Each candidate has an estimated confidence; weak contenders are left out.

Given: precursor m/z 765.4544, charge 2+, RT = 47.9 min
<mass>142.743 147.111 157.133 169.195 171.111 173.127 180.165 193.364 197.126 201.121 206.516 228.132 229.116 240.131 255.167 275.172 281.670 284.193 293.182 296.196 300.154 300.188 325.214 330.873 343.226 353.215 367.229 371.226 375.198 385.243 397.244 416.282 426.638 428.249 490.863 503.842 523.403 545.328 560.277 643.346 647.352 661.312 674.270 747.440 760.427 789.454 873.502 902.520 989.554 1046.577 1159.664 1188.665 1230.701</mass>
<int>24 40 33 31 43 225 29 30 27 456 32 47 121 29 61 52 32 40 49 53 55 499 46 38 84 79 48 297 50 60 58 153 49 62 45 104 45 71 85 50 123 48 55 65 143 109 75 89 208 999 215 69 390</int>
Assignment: SLVAIGSLMLEGLVK
ID confidence: 99%
Formula: C69H124N16O20S; Mass error: +2.9 ppm; Matched intensity: 66%; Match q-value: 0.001; Order not fixed by the main ion series: S1-L2, M9-L10, G12-V14
Peak annotations:
- 147.111: y1
- 416.282: y4
- 545.328: y5
- 789.454: y7
- 902.520: y8
- 989.554: y9
- 1046.577: y10
- 1159.664: y11
- 1230.701: y12
- 201.121: b2
- 300.188: b3
- 371.226: b4
- 353.215: b4-H2O
- 173.127: a2
- 171.111: internal VA
- 284.193: internal LVA
- 300.154: internal LEG

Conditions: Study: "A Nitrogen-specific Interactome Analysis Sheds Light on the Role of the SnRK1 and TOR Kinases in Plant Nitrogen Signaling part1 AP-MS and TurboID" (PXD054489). Sample organism: Arabidopsis thaliana. Experimental condition: strain: PSB-D cell culture; material: cell suspension culture cells. Protein cleavage by trypsin. The measurements were made on Q Exactive.